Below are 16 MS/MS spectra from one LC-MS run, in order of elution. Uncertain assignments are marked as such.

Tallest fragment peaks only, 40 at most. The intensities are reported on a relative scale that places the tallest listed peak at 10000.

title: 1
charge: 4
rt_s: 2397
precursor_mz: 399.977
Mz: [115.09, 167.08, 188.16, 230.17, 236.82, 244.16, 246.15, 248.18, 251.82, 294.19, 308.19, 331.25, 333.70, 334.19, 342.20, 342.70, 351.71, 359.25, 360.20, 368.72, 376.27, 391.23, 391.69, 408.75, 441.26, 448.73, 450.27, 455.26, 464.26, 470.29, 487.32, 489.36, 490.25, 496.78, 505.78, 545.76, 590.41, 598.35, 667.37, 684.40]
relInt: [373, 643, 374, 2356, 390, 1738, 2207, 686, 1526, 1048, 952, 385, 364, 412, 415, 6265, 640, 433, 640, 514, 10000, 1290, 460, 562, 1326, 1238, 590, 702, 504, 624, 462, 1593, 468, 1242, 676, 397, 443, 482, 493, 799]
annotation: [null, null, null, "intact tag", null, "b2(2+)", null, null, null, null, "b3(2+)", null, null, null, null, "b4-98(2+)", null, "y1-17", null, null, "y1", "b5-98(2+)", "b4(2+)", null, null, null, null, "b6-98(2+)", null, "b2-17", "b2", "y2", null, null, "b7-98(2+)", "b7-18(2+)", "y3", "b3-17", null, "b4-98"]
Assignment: [TMT6plex]-TRQS[Phospho]PQTLK[TMT6plex]
Confidence: high
Molecular formula: C60[13C]8H120N17[15N]2O22P
Bond coverage: 6 of 8
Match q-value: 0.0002
Taxon: Homo sapiens
Neutral mass: 1595.879 Da

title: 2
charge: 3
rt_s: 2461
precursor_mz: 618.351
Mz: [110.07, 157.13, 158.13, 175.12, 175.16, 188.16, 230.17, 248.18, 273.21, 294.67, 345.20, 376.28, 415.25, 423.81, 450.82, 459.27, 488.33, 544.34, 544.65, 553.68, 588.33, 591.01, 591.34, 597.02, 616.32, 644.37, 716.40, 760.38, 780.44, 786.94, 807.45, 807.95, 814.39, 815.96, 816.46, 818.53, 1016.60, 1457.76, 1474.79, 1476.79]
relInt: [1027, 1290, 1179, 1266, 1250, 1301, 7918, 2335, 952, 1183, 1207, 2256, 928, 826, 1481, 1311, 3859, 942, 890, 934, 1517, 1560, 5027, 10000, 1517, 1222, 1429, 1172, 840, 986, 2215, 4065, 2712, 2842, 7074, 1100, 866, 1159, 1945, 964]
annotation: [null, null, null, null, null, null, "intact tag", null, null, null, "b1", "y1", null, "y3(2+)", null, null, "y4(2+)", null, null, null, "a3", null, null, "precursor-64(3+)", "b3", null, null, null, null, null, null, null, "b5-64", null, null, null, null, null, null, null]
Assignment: [TMT6plex]-DRDM[Oxidation]DELK[TMT6plex]K[TMT6plex]
Confidence: fairly high
Molecular formula: C70[13C]12H140N17[15N]3O25S
Bond coverage: 5 of 8
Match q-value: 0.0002
Taxon: Homo sapiens
Neutral mass: 1852.031 Da

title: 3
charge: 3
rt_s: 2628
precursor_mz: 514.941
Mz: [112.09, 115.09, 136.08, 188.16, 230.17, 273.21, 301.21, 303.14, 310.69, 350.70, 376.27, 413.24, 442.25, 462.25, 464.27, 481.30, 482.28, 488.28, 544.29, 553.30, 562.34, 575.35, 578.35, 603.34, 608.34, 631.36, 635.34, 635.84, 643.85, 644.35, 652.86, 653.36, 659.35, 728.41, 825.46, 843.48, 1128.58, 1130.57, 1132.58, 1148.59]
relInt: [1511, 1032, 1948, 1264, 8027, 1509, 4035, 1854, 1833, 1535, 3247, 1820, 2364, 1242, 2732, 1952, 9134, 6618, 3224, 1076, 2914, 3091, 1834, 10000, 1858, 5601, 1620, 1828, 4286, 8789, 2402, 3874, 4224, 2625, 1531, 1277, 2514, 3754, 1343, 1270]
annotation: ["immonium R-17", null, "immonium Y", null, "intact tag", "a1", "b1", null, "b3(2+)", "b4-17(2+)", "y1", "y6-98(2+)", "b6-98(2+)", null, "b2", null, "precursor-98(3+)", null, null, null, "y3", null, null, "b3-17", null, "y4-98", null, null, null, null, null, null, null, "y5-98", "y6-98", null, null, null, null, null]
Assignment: [TMT6plex]-AYRPPS[Phospho]GEK[TMT6plex]
Confidence: high
Molecular formula: C60[13C]8H110N15[15N]2O21P
Bond coverage: 5 of 8
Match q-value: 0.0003
Taxon: Homo sapiens
Neutral mass: 1541.801 Da

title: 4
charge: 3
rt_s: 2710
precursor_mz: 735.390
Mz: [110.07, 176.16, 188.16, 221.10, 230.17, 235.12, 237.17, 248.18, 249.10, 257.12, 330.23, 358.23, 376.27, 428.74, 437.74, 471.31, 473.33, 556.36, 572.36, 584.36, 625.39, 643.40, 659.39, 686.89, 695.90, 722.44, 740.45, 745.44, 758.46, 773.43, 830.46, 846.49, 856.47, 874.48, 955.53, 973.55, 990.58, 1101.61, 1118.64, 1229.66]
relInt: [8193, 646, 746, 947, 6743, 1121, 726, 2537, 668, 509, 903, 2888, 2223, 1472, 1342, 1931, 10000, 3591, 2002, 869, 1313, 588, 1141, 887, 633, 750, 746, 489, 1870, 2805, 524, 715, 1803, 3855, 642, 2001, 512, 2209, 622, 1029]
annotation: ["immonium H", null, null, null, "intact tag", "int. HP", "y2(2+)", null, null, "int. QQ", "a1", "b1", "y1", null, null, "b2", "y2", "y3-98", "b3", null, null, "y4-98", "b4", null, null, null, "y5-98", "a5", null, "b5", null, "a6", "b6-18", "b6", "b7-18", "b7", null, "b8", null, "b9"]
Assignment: [TMT6plex]-QLTSNTVQQHPST[Phospho]PK[TMT6plex]
Confidence: fairly high
Also possible: [TMT6plex]-QLTSNTVQQHPS[Phospho]TPK[TMT6plex] (very low)
Molecular formula: C86[13C]8H157N24[15N]2O32P
Bond coverage: 11 of 14
Taxon: Homo sapiens
Neutral mass: 2203.148 Da

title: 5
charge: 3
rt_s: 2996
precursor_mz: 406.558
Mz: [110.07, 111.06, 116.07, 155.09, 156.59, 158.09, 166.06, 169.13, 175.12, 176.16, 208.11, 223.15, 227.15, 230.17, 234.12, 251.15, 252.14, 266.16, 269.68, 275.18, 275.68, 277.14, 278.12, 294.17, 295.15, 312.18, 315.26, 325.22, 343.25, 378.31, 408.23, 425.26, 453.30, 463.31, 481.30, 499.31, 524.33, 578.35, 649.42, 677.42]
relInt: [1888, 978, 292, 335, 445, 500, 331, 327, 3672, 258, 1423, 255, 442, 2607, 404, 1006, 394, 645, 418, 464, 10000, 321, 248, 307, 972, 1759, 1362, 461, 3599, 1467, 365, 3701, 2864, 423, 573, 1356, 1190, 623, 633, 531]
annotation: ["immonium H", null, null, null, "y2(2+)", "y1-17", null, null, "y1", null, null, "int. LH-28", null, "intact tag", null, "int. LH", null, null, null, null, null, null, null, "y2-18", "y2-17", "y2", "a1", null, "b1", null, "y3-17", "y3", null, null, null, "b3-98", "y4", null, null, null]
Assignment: [TMT6plex]-LSS[Phospho]PVLHR
Confidence: fairly high
Also possible: [TMT6plex]-LS[Phospho]SPVLHR (very low)
Molecular formula: C48[13C]4H90N14[15N]O16P
Bond coverage: 5 of 7
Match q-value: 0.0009
Taxon: Homo sapiens
Neutral mass: 1216.652 Da

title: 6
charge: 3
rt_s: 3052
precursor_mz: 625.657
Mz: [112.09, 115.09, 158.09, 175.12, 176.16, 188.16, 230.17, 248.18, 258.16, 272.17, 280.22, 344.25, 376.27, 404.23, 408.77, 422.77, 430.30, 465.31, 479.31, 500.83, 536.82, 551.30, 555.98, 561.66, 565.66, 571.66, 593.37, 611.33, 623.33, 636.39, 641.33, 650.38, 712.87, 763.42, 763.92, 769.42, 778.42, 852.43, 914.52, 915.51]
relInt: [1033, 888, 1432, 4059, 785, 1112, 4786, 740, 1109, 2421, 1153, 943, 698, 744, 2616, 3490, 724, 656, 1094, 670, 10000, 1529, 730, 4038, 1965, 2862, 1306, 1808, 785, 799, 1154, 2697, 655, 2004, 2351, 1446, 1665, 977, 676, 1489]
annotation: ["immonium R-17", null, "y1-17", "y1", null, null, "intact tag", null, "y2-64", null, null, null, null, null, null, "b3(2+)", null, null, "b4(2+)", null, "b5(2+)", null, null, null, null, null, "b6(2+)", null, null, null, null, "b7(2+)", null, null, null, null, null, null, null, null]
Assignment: [TMT6plex]-K[TMT6plex]QELDLNS[Phospho]SM[Oxidation]R
Confidence: low
Also possible: [TMT6plex]-K[TMT6plex]QELDLNSS[Phospho]M[Oxidation]R (very low)
Taxon: Homo sapiens
Neutral mass: 1873.949 Da

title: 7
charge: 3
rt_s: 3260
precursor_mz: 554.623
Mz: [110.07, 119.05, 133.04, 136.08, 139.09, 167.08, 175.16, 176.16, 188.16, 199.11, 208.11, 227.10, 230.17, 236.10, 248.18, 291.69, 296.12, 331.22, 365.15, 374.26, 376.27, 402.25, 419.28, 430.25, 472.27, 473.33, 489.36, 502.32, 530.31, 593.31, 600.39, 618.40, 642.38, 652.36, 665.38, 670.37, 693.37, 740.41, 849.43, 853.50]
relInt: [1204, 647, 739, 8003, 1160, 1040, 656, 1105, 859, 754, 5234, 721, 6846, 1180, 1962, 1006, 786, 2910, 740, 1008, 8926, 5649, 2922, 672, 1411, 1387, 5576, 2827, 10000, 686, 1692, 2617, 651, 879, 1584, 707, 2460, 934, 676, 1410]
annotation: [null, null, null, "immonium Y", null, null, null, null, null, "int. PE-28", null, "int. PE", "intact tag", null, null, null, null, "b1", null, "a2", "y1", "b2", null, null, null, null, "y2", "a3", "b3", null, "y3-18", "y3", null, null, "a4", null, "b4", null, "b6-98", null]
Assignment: [TMT6plex]-TAQYSS[Phospho]PELK[TMT6plex]
Confidence: medium
Also possible: [TMT6plex]-TAQYS[Phospho]SPELK[TMT6plex] (very low)
Taxon: Homo sapiens
Neutral mass: 1660.847 Da

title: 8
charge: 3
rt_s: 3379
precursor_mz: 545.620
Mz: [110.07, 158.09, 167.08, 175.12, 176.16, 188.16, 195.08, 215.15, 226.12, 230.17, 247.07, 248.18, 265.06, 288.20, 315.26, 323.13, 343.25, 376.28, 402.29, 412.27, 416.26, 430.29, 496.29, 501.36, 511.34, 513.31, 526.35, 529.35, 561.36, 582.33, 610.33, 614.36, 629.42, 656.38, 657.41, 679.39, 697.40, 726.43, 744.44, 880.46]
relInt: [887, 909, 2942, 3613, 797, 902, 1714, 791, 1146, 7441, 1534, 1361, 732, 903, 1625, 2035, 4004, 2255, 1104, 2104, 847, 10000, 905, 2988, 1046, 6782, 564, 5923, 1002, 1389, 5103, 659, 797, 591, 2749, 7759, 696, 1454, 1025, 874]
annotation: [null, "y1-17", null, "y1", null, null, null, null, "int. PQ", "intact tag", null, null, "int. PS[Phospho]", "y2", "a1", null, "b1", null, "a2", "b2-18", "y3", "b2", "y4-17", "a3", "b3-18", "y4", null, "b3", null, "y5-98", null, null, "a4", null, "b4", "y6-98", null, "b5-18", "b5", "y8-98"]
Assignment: [TMT6plex]-LSVQSNPS[Phospho]PQLR
Confidence: high
Molecular formula: C64[13C]4H117N19[15N]O24P
Bond coverage: 9 of 11
Neutral mass: 1633.838 Da

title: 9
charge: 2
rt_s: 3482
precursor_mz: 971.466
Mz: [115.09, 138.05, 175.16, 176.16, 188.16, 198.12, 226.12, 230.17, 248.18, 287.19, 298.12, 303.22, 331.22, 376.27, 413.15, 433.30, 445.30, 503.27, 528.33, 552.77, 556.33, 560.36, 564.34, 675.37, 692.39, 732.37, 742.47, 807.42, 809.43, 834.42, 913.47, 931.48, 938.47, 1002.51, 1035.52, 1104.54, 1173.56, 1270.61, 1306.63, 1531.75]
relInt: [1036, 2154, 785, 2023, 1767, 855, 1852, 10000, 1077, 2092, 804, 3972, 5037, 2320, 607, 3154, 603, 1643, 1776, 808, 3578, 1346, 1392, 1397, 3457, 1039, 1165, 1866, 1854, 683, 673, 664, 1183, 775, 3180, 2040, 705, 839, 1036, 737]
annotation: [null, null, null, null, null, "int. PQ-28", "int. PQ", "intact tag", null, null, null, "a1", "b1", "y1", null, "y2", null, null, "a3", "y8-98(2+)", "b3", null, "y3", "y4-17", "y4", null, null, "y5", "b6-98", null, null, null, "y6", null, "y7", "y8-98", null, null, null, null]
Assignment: [TMT6plex]-TPQPSS[Phospho]PMDQMGK[TMT6plex]
Confidence: fairly high
Molecular formula: C73[13C]8H135N18[15N]2O28PS2
Bond coverage: 9 of 12
Taxon: Homo sapiens
Neutral mass: 1940.917 Da

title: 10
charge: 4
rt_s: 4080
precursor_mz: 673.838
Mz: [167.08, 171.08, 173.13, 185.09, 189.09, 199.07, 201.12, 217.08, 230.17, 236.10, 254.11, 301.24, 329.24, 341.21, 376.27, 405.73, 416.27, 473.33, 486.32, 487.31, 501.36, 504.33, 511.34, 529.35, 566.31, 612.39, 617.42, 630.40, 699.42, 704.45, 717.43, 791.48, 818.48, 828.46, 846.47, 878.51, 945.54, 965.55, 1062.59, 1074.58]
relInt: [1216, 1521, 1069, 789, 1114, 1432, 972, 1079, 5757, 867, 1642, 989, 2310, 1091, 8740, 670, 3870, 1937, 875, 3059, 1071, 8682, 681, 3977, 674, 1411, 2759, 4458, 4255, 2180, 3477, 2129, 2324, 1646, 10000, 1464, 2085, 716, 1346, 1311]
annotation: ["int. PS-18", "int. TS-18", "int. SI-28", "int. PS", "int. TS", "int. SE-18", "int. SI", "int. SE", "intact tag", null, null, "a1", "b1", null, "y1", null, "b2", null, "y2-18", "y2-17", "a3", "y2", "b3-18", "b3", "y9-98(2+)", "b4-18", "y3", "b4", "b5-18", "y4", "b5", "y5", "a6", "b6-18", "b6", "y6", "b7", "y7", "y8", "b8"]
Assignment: [TMT6plex]-VSITSEVESTSNS[Phospho]PSSSSLQK[TMT6plex]
Confidence: fairly high
Also possible: [TMT6plex]-VSITSEVESTS[Phospho]NSPSSSSLQK[TMT6plex] (very low)
Molecular formula: C103[13C]8H189N26[15N]2O46P
Bond coverage: 16 of 20
Taxon: Homo sapiens
Neutral mass: 2691.323 Da

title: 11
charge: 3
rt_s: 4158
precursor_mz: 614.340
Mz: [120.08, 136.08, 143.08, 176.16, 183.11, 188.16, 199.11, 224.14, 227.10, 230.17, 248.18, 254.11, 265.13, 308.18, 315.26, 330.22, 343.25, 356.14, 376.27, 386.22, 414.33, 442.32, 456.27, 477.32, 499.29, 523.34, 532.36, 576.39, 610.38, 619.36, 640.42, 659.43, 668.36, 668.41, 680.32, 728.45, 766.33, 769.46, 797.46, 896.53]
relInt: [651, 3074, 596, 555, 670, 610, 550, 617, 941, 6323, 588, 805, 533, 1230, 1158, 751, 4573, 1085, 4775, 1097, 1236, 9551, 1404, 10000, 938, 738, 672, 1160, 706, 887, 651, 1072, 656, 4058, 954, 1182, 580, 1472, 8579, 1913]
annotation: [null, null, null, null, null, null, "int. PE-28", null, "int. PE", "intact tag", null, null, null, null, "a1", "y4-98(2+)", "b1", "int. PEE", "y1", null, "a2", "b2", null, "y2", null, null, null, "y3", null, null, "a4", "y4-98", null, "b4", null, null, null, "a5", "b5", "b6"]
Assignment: [TMT6plex]-LVPEEVTST[Phospho]VTK[TMT6plex]
Confidence: medium
Also possible: [TMT6plex]-LVPEEVTS[Phospho]TVTK[TMT6plex] (very low)
Taxon: Homo sapiens
Neutral mass: 1839.998 Da

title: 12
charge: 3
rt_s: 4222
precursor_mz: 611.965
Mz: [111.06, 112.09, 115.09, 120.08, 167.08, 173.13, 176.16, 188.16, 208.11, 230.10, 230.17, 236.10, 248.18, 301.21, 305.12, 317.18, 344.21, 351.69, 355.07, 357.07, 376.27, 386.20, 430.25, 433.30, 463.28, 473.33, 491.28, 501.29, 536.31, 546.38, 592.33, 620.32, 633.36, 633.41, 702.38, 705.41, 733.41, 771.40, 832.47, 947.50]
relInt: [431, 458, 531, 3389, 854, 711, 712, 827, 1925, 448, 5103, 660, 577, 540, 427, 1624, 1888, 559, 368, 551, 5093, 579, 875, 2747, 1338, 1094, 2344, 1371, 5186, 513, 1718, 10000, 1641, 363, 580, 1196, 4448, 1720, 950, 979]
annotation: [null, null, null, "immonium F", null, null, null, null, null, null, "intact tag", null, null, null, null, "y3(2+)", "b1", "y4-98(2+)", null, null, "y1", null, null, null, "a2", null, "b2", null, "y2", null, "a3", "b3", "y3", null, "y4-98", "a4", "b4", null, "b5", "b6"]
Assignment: [TMT6plex]-NFELVDSS[Phospho]PC[Carbamidomethyl]K[TMT6plex]
Confidence: fairly high
Molecular formula: C71[13C]8H127N16[15N]2O27PS
Bond coverage: 9 of 10
Taxon: Homo sapiens
Neutral mass: 1832.873 Da

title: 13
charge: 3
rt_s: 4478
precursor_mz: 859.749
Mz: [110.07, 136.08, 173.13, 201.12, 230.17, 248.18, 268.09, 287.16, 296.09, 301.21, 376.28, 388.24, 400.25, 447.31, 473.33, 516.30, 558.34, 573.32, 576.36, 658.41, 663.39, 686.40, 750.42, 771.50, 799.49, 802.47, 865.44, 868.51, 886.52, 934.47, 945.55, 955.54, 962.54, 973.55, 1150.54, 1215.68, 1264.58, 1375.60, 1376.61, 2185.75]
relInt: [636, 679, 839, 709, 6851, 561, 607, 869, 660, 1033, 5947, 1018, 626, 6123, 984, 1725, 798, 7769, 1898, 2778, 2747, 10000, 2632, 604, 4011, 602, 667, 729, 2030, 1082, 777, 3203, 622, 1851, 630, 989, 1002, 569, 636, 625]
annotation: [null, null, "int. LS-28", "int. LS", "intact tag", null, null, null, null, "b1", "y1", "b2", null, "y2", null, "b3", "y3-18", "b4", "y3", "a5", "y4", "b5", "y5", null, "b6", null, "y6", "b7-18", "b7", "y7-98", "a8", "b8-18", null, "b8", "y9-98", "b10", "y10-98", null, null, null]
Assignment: [TMT6plex]-ASQGLLSSIENSES[Phospho]DSSEAK[TMT6plex]
Confidence: fairly high
Also possible: [TMT6plex]-ASQGLLSSIENS[Phospho]ESDSSEAK[TMT6plex] (very low)
Molecular formula: C97[13C]8H176N25[15N]2O45P
Bond coverage: 15 of 19
Taxon: Homo sapiens
Neutral mass: 2576.225 Da

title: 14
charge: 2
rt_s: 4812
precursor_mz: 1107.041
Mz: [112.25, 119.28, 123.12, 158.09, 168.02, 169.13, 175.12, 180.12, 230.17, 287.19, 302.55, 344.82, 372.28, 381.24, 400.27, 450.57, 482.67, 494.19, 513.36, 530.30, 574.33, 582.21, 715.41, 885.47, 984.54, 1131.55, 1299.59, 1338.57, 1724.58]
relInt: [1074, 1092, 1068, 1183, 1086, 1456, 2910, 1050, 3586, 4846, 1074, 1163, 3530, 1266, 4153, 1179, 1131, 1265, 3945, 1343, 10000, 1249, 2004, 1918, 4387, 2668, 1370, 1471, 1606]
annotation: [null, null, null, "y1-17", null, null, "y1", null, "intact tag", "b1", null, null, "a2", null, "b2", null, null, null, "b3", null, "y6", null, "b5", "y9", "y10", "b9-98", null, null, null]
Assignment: [TMT6plex]-GLLSDS[Phospho]MTDVPVDTGVAAR
Confidence: low
Also possible: [TMT6plex]-GLLSDSMT[Phospho]DVPVDTGVAAR (very low)
Taxon: Homo sapiens
Neutral mass: 2212.067 Da

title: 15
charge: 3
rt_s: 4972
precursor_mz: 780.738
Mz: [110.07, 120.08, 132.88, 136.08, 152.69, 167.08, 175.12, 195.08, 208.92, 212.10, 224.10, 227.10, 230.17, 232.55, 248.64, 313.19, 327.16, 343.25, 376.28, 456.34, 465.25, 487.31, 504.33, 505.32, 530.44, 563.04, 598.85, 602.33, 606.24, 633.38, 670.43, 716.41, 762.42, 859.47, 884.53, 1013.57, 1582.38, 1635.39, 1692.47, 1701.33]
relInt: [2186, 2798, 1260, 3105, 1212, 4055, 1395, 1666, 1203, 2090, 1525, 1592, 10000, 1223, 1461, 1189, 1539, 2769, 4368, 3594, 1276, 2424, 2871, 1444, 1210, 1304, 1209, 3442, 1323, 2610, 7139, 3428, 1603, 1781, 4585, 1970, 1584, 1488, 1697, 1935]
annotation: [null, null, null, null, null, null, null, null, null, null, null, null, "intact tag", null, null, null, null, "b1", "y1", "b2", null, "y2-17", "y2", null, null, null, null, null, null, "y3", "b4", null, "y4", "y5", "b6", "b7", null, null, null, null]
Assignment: [TMT6plex]-LLVDVDESTLS[Phospho]PEEQK[TMT6plex]
Confidence: medium
Also possible: [TMT6plex]-LLVDVDEST[Phospho]LSPEEQK[TMT6plex] (very low); [TMT6plex]-LLVDVDES[Phospho]TLSPEEQK[TMT6plex] (very low)
Taxon: Homo sapiens
Neutral mass: 2339.192 Da

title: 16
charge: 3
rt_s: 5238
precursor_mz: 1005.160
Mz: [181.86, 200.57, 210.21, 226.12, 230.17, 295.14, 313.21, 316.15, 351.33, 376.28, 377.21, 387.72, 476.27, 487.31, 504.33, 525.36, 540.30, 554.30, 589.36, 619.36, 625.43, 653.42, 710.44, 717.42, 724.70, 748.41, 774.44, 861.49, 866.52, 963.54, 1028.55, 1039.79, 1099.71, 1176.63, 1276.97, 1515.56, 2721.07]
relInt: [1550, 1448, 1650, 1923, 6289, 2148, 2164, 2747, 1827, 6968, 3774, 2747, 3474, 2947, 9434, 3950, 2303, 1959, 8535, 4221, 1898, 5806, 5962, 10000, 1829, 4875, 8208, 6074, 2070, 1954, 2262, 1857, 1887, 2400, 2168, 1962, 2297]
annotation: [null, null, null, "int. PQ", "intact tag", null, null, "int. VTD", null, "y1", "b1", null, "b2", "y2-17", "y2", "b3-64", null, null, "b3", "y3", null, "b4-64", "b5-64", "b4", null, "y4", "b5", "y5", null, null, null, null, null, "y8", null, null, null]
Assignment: [TMT6plex]-M[Oxidation]VIQGPSS[Phospho]PQGEAMVTDVLEDQK[TMT6plex]
Confidence: medium
Also possible: [TMT6plex]-M[Oxidation]VIQGPS[Phospho]SPQGEAMVTDVLEDQK[TMT6plex] (very low)
Taxon: Homo sapiens
Neutral mass: 3012.458 Da

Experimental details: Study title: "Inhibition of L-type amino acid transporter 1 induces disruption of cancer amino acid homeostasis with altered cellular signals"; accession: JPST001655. The sample analysed here came from Homo sapiens. The sample: material: biliary tract cancer cells; strain: KKU-100; time: 30 min; extract: Fe(III)-IMAC phosphopeptide enrichment. The digestion used trypsin. Note that the instrument was Q Exactive.